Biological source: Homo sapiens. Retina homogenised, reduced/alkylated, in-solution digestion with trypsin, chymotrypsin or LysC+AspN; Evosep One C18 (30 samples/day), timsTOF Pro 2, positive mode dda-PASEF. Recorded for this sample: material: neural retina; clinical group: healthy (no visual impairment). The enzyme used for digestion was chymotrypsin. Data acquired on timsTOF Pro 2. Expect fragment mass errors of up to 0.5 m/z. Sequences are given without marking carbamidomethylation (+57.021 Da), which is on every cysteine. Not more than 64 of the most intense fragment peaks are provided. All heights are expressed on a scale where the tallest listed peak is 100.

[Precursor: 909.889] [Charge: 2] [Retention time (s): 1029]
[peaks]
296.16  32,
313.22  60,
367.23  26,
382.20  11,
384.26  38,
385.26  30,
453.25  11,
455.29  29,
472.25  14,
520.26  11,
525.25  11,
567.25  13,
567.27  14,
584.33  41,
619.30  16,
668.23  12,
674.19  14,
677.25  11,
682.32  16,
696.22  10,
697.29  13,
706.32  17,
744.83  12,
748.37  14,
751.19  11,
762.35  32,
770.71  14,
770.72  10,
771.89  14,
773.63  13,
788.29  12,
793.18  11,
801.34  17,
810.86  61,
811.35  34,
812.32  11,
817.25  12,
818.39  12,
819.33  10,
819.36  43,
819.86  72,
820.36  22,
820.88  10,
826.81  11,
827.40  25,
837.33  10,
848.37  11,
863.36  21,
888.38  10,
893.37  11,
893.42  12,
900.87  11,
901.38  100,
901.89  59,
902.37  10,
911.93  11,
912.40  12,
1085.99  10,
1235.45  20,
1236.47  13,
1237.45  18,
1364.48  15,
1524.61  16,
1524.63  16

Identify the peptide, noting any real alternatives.
AQIAAENEEDEHSVNY, 99%

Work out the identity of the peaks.
296.16 y2 | 313.22 b3 | 367.23 b4-NH3 | 384.26 b4 | 455.29 b5 | 567.27 b6-NH3 | 584.33 b6 | 619.30 y5 | 748.37 y6 | 762.35 b14(2+) | 819.36 b15(2+) | 827.40 b8 | 863.36 y7 | 901.38 p-H2O(2+) | 1235.45 y10 | 1236.47 y10+i | 1364.48 y11

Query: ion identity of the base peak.
Peak m/z 901.38 -> p-H2O(2+): the whole peptide after loss of water.